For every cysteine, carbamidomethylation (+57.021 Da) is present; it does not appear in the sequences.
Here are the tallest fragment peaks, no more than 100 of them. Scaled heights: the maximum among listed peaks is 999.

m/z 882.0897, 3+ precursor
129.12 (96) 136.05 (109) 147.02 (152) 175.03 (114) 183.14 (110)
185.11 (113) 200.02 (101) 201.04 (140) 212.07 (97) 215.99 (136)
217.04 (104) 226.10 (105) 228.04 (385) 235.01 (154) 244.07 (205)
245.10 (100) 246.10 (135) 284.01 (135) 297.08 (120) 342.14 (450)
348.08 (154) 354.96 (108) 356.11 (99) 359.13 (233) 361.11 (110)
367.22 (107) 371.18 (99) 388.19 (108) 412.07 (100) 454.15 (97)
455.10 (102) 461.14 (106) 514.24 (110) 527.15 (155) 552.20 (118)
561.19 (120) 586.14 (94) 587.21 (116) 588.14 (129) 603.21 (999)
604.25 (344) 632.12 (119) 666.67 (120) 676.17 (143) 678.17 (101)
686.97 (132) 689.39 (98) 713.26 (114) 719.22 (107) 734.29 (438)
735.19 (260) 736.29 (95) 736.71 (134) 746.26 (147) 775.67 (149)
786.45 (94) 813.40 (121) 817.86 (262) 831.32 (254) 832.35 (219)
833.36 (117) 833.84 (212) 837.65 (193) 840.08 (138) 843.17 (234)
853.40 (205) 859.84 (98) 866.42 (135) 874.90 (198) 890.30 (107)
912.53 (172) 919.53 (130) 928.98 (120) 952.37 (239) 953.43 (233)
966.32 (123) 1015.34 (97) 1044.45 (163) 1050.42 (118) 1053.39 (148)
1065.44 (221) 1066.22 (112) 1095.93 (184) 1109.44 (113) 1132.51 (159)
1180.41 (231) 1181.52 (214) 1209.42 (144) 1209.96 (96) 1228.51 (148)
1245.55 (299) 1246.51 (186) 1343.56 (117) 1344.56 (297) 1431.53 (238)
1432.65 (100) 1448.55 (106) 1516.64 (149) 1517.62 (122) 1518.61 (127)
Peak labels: 175.03: y1 +R; 359.13: y3 +PS; 603.21: y5 +PF; 734.29: y6 +M; 952.37: y8 +AF; 1065.44: y9 +L; 1180.41: y10 +D; 1343.56: y11 +Y; 1015.34: y18^2; 1095.93: y19^2 +C; 228.04: b2 +VQ; 342.14: b3 +N; 455.10: b4 +L; 244.07: y2-H2O; 200.02: a2; 587.21: a5; 136.05: imm. Y; 604.25: y5+i; 735.19: y6+i; 1181.52: y10+i
Hits:
* VQNLCVGEADKSYDLAFMPFPSR (confidence 99%)
Molecular formula: C117H178N30O36S2 | Monoisotopic mass: 2643.2461 Da | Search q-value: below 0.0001 | Neutral mass: 2643.247 Da | Residues the ladder does not order: V1-Q2, V6-S12, A16-F17, P19-F20, P21-S22

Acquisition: Species sampled: Trichodesmium erythraeum IMS101. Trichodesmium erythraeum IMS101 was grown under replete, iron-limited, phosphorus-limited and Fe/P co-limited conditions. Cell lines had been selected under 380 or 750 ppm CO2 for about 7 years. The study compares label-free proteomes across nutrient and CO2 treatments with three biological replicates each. Peptides were produced with trypsin as the protease. For these measurements the instrument was Orbitrap Fusion. MS2 resolution: low (0.5 m/z tolerance).